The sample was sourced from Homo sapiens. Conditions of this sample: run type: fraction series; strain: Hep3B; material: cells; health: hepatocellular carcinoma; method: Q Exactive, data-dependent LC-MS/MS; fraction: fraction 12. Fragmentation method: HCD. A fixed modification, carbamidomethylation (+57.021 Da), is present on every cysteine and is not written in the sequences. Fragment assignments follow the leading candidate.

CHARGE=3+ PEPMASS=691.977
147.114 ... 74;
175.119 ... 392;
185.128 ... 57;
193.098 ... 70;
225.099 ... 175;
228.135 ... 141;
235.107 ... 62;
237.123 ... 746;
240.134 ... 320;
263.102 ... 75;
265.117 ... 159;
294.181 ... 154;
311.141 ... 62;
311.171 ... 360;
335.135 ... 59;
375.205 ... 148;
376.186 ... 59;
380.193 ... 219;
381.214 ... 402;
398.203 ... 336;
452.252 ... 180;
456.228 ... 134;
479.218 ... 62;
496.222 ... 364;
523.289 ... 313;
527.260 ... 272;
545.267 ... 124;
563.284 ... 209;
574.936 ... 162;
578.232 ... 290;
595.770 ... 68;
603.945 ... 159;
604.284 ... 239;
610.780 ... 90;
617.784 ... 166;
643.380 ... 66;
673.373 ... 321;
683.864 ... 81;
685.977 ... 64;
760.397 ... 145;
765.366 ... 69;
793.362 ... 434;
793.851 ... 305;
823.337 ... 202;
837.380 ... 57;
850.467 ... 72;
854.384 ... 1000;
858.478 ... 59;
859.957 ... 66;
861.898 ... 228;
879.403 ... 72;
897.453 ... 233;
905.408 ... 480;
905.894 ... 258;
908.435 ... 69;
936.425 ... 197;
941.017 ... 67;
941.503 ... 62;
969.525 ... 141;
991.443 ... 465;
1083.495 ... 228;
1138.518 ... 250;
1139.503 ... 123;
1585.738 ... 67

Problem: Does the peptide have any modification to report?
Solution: No modifications to list.

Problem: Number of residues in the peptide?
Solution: Its length is 16 residues.

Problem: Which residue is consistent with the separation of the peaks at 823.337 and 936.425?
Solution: The observed gap, 113.088, agrees with the residue mass of leucine or isoleucine (L/I), 113.084.

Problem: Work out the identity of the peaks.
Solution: y1 = 175.119, y4 = 578.232, y6 = 854.384, y7 = 991.443, y7(2+) = 496.222, y8 = 1138.518, y12 = 1585.738, y12(2+) = 793.362, y13(2+) = 861.898, y13(3+) = 574.936, y14(2+) = 905.408, y14(3+) = 603.945, b2 = 265.117, b7 = 823.337, b8 = 936.425, b9 = 1083.495, b10(2+) = 610.780, y9-NH3(2+) = 617.784, a2 = 237.123, precursor-H2O(3+) = 685.977, int. SH = 225.099, int. GNY = 335.135, y14(3+) M+1 = 604.284

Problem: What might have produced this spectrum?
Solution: TYSHGNYLFHYICQDR
Conf.: secure, 99%
Next best: n/a